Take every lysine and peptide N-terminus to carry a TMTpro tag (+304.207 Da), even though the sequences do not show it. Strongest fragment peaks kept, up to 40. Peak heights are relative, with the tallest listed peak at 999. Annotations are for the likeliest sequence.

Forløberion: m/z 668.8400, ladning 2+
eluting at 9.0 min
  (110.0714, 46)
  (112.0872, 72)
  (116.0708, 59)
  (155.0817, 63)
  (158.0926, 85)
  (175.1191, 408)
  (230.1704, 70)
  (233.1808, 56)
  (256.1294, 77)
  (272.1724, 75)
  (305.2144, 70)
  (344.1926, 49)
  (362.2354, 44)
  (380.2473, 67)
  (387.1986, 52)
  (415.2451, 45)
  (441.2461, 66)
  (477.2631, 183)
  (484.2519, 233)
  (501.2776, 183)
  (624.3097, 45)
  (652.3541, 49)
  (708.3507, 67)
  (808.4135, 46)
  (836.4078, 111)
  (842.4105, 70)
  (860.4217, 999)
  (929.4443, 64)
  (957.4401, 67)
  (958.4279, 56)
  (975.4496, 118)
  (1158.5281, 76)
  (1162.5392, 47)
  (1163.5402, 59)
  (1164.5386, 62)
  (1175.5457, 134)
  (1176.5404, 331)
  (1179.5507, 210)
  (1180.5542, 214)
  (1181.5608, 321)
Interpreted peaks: {"112.0872": "immonium R-NH3", "155.0817": "internal PG", "158.0926": "y_1-NH3", "175.1191": "y_1", "256.1294": "internal PGT", "305.2144": "intact tag", "362.2354": "b_1", "387.1986": "y_4-NH3", "477.2631": "b_2", "484.2519": "y_5-NH3", "501.2776": "y_5", "708.3507": "b_5", "808.4135": "a_6", "836.4078": "b_6", "842.4105": "y_9-H2O", "860.4217": "y_9", "957.4401": "y_10-H2O", "958.4279": "y_10-NH3", "975.4496": "y_10"}
Call: GN[+0.9840]GSSQPGTAR
Estimated probability: 99%
Other contenders: -
Modifications: deamidation on N2
Elemental formula: C47[13C]7H90N16[15N]2O21
Error: -3.7 ppm
Explained intensity: 58%
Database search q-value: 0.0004
Protein: Ras-related protein Rab-21 (RAB21, Q9UL25)
Protein positions: 192-202
Protein's organism: Homo sapiens
Residues the ladder does not order: G3-S5, P7-A10

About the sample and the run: Sampled organism(s): Homo sapiens. Protein digestion was performed with trypsin. MS2 spectra: HCD, acquired on Orbitrap Exploris 480.